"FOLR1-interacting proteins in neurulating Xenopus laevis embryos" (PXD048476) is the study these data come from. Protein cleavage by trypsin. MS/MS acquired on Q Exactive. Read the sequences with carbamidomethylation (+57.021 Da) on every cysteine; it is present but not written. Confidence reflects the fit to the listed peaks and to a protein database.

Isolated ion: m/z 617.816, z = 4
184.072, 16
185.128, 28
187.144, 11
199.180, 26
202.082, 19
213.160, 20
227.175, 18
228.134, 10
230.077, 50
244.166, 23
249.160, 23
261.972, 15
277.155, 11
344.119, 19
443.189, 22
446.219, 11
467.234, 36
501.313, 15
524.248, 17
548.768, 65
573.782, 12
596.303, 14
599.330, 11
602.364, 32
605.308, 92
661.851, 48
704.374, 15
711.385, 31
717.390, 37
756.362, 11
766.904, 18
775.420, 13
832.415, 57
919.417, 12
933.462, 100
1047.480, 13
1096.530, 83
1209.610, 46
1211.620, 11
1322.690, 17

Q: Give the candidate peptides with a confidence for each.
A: NDNVKQGYQVILYTDDTTRPK
Posterior probability: 99%
Next best: nothing close

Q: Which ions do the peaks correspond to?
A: 199.180 is int. IL-CO, 202.082 is a2, 213.160 is int. VI, 227.175 is int. IL, 228.134 is int. QV, 230.077 is b2, 244.166 is y2, 249.160 is int. LY-CO, 277.155 is int. LY, 344.119 is b3, 443.189 is b4, 467.234 is y8++, 501.313 is y4, 524.248 is b9++, 548.768 is y9++, 573.782 is b10++, 596.303 is y10-H2O++, 602.364 is y5, 605.308 is y10++, 661.851 is y11++, 711.385 is y12++, 717.390 is y6, 756.362 is b7, 766.904 is y13-NH3++, 775.420 is y13++, 832.415 is y7, 919.417 is b8, 933.462 is y8, 1047.480 is b9, 1096.530 is y9, 1209.610 is y10, 1322.690 is y11

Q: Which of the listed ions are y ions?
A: y2, y4, y5, y6, y7, y8, y9, y10, y11, y12 and y13.